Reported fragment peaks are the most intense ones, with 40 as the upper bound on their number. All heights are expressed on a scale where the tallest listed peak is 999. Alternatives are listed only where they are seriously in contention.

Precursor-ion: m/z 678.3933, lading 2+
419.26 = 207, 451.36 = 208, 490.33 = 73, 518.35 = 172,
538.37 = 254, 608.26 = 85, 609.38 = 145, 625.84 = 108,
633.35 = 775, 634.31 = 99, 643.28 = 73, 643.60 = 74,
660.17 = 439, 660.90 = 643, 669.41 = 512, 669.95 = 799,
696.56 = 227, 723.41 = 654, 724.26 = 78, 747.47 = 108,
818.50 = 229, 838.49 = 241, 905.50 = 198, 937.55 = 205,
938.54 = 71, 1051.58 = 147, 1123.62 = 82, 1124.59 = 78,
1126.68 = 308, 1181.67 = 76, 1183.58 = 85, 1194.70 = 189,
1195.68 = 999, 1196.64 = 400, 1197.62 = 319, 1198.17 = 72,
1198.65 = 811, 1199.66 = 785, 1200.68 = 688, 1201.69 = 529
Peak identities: {"b3": 633.35, "y4": 723.41, "p-H2O++": 669.41, "y2": 538.37, "y5": 838.49, "b5": 818.50, "y1": 451.36, "b1": 419.26, "y6": 937.55, "b6": 905.50, "b2": 518.35, "y3": 609.38, "b4": 747.47, "b3 isotope": 634.31, "y4 isotope": 724.26, "a2": 490.33, "y6 isotope": 938.54}
Proposed sequence: (tmtpro)-NVDNASK(tmtpro), 99%
Molecular formula: C45[13C]14H100N12[15N]4O19; Theoretical neutral mass: 1354.7702 Da; Precursor mass error: +1.4 ppm; Cleavages seen: 6 of 6; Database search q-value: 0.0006; Organism: Streptomyces formicae; Observed mass: 1354.772 Da

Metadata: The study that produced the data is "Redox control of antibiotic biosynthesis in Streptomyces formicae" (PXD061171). The sample under study is from Streptomyces formicae. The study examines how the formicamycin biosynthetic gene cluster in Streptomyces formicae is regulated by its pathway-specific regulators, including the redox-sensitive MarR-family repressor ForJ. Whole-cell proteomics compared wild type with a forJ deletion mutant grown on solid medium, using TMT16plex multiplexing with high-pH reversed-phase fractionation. Conditions of this sample: material: whole-cell biomass; medium: SFM agar; time: 5 days growth. Cleaved with trypsin. The instrument in this experiment was Orbitrap Eclipse; ions were fragmented by CID. Fragments were measured at unit resolution, so match them within 0.5 m/z.